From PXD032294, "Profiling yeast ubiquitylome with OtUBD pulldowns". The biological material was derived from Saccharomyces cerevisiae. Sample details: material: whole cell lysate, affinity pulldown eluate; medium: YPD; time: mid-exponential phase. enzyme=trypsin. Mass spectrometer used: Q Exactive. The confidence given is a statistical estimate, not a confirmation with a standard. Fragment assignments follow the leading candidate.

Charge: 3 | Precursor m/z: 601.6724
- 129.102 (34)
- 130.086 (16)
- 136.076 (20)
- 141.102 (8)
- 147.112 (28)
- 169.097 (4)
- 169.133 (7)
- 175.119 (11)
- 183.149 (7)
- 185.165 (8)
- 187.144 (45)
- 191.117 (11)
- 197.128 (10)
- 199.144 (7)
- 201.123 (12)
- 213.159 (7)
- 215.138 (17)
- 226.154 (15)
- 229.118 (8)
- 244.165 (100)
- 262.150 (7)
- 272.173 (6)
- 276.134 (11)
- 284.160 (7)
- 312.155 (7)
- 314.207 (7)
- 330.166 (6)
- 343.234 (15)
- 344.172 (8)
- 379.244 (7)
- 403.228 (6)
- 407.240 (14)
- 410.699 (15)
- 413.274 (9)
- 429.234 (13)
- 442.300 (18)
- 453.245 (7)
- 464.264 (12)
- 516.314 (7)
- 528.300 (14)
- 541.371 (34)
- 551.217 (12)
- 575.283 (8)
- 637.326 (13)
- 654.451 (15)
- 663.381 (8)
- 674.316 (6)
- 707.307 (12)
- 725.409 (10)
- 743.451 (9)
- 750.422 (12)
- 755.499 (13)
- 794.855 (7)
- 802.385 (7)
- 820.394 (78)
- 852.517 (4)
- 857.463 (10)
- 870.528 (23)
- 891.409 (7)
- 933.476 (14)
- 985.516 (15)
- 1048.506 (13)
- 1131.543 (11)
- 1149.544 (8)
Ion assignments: y1-18 129.10, y1-17 130.09, y1 147.11, int(VP-28) 169.13, int(LV-28) 185.17, int(TL-28) 187.14, int(VP) 197.13, int(VV) 199.14, int(DI-28) 201.12, int(LV) 213.16, int(TL) 215.14, y2-18 226.15, int(DI) 229.12, y2 244.17, int(IDT-18) 312.16, int(TLV) 314.21, int(IDT) 330.17, y3 343.23, a4 379.24, b4 407.24, b9^2 410.70, int(TLVV) 413.27, int(DTLV) 429.23, y4 442.30, b5 464.26, y5 541.37, b12^2 575.28, y6 654.45, y7 755.50, b9-18 802.39, b9 820.39, y8-18 852.52, y8 870.53, b10 933.48, b11 1048.51, b12-18 1131.54, b12 1149.54
Match: LGVHGPGSDIDTLVVVPK
Confidence in the match: 99%
Precursor error: +0.9 ppm; Share of listed intensity explained: 72%; Cleavages seen: 11 of 17; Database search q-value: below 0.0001; Species: Saccharomyces cerevisiae; Neutral mass: 1801.995 Da; Stretches of unproven order: L1-H4, P6-D9